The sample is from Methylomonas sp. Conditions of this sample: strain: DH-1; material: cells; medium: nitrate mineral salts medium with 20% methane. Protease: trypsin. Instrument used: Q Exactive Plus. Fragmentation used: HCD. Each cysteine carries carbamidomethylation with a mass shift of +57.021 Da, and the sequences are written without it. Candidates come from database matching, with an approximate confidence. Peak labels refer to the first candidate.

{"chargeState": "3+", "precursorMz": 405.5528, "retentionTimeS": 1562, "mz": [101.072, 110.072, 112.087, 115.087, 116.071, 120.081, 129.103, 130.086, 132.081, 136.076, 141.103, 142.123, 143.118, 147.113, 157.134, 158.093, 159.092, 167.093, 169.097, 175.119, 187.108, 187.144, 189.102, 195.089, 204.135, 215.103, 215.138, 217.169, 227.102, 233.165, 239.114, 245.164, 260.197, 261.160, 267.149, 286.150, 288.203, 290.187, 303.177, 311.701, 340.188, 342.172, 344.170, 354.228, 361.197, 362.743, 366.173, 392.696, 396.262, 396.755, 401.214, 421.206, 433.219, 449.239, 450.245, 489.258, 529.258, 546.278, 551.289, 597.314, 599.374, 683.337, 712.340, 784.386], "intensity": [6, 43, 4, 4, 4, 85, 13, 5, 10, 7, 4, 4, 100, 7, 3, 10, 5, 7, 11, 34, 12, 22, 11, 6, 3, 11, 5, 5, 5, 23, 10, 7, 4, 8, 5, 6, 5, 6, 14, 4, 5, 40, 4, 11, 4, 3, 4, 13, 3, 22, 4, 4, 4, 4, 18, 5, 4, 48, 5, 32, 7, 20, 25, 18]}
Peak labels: nothing assigned
Assignment: no confident match